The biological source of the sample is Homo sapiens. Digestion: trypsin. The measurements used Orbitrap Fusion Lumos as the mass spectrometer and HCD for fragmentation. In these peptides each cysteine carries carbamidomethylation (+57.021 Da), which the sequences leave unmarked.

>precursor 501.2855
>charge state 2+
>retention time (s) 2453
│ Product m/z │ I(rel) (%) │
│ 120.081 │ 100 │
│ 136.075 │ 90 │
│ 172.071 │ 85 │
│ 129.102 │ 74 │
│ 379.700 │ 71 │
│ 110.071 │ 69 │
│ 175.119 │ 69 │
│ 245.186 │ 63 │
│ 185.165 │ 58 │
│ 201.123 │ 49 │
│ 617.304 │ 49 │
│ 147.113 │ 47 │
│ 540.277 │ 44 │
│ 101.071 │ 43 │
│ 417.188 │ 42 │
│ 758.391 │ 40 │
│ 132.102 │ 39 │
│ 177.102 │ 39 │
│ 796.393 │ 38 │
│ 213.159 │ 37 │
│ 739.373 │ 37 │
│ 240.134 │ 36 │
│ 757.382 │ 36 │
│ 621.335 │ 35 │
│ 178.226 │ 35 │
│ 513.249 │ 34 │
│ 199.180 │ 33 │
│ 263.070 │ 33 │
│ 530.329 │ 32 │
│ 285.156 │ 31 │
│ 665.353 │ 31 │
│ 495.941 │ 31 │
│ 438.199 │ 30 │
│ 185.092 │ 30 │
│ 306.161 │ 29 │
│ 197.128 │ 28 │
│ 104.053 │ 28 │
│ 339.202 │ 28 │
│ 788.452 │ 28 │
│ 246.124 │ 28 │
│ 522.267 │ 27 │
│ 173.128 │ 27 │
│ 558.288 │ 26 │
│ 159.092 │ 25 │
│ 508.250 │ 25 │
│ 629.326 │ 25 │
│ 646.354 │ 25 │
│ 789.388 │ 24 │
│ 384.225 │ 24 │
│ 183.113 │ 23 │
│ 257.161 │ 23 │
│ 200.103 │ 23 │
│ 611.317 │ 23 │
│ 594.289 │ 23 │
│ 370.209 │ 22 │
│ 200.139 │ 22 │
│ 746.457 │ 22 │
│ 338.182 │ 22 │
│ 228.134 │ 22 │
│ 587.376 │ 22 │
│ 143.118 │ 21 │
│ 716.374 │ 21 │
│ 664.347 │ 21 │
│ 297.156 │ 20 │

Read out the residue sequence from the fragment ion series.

From precursor m/z 501.2855 and charge 2+, the neutral mass comes to 1000.556 Da.

b ladder (N-terminus first), start = proton (1.007):
b2 228.134: +227.127 = a gap that fits A + R, or L/I + N, or Q + V (order open)
b4 370.209: +142.075 = a gap consistent with A + A
b6 558.288: +188.079 = a gap that fits G + M, or S + T (order open)
b7 629.326: +71.038 = A
b8 757.382: +128.056 = Q
Remainder from the last b ion to MH+ minus water: 226.17 = a gap consistent with L/I + L/I

Partial sequence: <227.127><142.075><188.079>AQ<226.17>.

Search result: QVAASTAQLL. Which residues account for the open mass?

QV accounts for the 227.127 gap (calc. 227.127).
AA accounts for the 142.075 gap (calc. 142.074).
ST accounts for the 188.079 gap (calc. 188.080).
LL accounts for the 226.17 gap (calc. 226.168).
The peptide's calculated mass is 1000.555 Da.

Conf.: 0.99
Peak annotations: 245.186 y_2 | 540.277 b_6-H2O | 101.071 a_1 | 132.102 y_1 | 739.373 b_8-H2O | 757.382 b_8 | 558.288 b_6 | 629.326 b_7 | 611.317 b_7-H2O | 370.209 b_4 | 200.139 a_2 | 228.134 b_2